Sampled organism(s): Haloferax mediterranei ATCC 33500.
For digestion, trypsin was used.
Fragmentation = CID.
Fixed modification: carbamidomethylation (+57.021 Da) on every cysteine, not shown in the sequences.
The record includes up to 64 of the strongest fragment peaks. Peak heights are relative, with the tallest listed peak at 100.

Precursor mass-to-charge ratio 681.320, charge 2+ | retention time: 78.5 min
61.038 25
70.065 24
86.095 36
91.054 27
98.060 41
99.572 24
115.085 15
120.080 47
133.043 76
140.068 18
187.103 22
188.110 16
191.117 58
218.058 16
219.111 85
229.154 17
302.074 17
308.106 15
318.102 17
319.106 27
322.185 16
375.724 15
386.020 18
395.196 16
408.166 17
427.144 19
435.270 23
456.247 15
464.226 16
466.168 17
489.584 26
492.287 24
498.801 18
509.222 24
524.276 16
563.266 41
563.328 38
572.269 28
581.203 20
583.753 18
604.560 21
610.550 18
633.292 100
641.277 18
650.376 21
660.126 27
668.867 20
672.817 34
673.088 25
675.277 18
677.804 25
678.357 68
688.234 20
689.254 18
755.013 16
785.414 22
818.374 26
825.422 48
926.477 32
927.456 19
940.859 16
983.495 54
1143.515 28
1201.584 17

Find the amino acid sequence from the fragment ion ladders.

For precursor m/z 681.320 and charge 2+: neutral mass 1360.625 Da.

y ions, from the C-terminus, starting at water plus a proton (19.018):
y2 322.185: +303.167 = a gap, perhaps F + R
y3 435.270: +113.085 = L/I
y4 492.287: +57.017 = G
y5 563.328: +71.041 = A
y6 678.357: +115.029 = D
y7 825.422: +147.065 = F
y8 926.477: +101.055 = T
y9 983.495: +57.018 = G
y10 1143.515: +160.020 = C(+57.02)
Taking the last y ion from MH+ leaves 218.12 = a gap, perhaps A + F

These steps get as far as (218.12 Da)CGTFDAGL(303.167 Da), leaving the gaps open. L stands for leucine or isoleucine, which have the same mass.

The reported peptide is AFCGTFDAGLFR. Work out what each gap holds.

AF weighs 218.106, for the gap of 218.12.
FR weighs 303.170, for the gap of 303.167.
Calculated mass 1360.623 Da; observed 1360.625 Da.

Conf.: 0.99
Fragment matches: 86.095 is Imm-L/I; 120.080 is Imm-F; 133.043 is Imm-C(cam); 191.117 is a2; 219.111 is b2; 319.106 is internal CGT; 322.185 is y2; 435.270 is y3; 492.287 is y4; 563.266 is y10-18(2+); 563.328 is y5; 572.269 is y10(2+); 672.817 is precursor-17(2+); 678.357 is y6; 825.422 is y7; 926.477 is y8; 983.495 is y9; 1143.515 is y10